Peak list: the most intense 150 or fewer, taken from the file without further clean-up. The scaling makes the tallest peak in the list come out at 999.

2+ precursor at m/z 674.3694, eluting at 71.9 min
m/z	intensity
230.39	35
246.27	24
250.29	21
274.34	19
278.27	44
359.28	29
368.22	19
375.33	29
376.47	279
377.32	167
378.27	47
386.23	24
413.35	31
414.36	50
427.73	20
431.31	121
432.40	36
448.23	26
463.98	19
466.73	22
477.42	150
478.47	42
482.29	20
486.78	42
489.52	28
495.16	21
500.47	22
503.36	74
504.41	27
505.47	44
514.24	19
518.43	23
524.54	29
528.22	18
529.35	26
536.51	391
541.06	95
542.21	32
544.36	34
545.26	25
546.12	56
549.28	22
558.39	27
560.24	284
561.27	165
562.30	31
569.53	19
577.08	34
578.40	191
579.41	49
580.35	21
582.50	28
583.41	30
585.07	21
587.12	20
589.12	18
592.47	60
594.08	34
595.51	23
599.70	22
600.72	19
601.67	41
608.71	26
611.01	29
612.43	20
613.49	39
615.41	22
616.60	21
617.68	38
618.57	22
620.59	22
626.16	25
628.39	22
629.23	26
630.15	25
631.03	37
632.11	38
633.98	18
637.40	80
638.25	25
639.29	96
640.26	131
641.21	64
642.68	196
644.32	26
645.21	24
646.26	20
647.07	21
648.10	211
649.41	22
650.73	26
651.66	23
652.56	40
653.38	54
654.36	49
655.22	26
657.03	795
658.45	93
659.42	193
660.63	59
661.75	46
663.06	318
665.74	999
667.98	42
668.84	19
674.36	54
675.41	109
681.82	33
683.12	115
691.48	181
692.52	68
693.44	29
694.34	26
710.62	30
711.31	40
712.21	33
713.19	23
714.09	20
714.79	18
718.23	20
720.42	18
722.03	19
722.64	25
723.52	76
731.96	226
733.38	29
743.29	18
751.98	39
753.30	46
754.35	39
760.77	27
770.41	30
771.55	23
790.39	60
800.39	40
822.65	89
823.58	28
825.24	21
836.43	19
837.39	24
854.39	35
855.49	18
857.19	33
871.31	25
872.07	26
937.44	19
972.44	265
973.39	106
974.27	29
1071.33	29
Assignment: QEQGDVLTTK[TMT6plex]
Probability: 99%
Backbone bonds with an ion: 6 of 9; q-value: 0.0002; Protein: VPS10 domain-containing receptor SorCS2 (Sorcs2, Q9EPR5); Location: 806-815; Protein's organism: Mus musculus; Neutral mass: 1346.724 Da; Order taken from the database: Q1-Q3, G4-D5
Fragment matches: 376.47: y1; 477.42: y2; 578.40: y3; 691.48: y4; 386.23: b3; 558.39: b5; 657.03: b6; 770.41: b7; 972.44: b9; 560.24: y3-H2O; 639.29: b6-H2O; 640.26: b6-NH3; 665.74: p-H2O++; 478.47: y2 isotope; 579.41: y3 isotope; 641.21: b6-NH3 isotope; 692.52: y4 isotope; 973.39: b9 isotope

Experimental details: Sample source (organism): Mus musculus. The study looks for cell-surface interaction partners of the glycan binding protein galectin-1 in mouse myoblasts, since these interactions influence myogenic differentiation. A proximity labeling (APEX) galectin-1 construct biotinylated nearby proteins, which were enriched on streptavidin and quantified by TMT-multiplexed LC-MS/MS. Sample conditions: strain: C2C12; material: myoblast cells; treatment: APEX-galectin-1 proximity labeling; extract: streptavidin enrichment of biotinylated proteins. The digestion used trypsin. Mass spectrometer: Orbitrap Fusion. Fragmentation method: CID. Low-resolution MS/MS; allow 0.5 m/z on fragment masses.